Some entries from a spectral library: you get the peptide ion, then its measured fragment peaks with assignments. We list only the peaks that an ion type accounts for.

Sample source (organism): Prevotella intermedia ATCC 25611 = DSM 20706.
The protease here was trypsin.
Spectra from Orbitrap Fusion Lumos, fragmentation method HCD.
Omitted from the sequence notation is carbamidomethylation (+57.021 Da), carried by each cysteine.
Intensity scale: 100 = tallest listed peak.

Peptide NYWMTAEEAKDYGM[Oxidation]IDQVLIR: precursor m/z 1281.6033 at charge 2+
136.075 10 Imm-Y
159.091 51 Imm-W
175.119 26 y1
250.119 34 a2
278.114 31 b2
288.204 10 y2
401.166 9 int(AEEA)
401.287 14 y3
419.174 11 int(WMT)
447.165 6 b3-NH3
464.193 100 b3
500.356 8 y4
595.234 15 b4
628.415 70 y5
678.270 9 b5-H2O
696.284 7 b5
743.440 13 y6
749.304 8 b6-H2O
767.318 8 b6
856.526 13 y7
896.360 6 b7
898.443 6 y15 2+
952.493 8 y17-CH4SO 2+
984.491 8 y17 2+
996.585 24 y9-CH4SO
1025.399 5 b8
1060.578 14 y9
1111.052 23 y19-CH4SO 2+
1143.050 12 y19 2+
1159.646 50 y10-CH4SO
1223.645 28 y10
1249.604 70 precursor-CH4SO 2+
1272.598 7 precursor-H2O 2+
1273.091 13 precursor-NH3 2+
1274.671 58 y11-CH4SO
1338.673 32 y11
1339.559 12 b11
1402.768 30 y12-CH4SO
1466.769 16 y12
1473.803 38 y13-CH4SO
1537.804 16 y13
1602.848 29 y14-CH4SO
1666.843 13 y14
1731.891 24 y15-CH4SO
1795.888 15 y15
1802.926 24 y16-CH4SO
1866.926 9 y16
1903.974 25 y17-CH4SO
1967.980 9 y17
Conf.: 99%